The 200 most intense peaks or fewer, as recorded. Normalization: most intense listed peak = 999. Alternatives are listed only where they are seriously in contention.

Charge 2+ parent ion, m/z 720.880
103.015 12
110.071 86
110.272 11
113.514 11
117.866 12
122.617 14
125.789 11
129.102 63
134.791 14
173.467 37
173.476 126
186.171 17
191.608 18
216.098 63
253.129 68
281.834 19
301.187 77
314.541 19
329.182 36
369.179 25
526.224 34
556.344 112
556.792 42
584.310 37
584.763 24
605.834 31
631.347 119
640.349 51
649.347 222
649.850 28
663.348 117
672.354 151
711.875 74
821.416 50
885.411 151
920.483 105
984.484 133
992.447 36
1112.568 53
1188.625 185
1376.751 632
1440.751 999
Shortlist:
#1 SAGIKVIM(+15.99)VTGDHP	confident
PTMs: oxidation on M8; Matched intensity: 58%; Backbone bonds with an ion: 7 of 13; Neutral mass: 1439.745 Da; Stretches of unproven order: S1-G3, I7-V9, T10-D12
Matched peaks: 110.071 (immonium H); 216.098 (b3); 253.129 (y2); 301.187 (a4); 329.182 (b4); 526.224 (y5); 556.344 (b6); 556.792 (y10^2); 663.348 (b13^2); 711.875 (precursor-18^2); 821.416 (y8-64); 885.411 (y8); 920.483 (y9-64); 984.484 (y9); 1112.568 (y10); 1188.625 (b12); 1440.751 (precursor)

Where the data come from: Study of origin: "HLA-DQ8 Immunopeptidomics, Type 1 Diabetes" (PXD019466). Taxon: Homo sapiens. Cells lysed, HLA-DQ purified with anti-DQ antibody (SPV-L3), peptides eluted with acetic acid, RP-HPLC fractionated, concatenated fractions analysed by nanoLC on Orbitrap Fusion, data-dependent acquisition. Experimental condition: material: B lymphoblastoid cells (EBV-transformed), HLA-DQ8 immunopurified peptides; extract: anti-HLA-DQ immunoaffinity, acid elution. Keep in mind that nobody digested this sample with a protease before measuring it. Spectra were acquired on Orbitrap Fusion.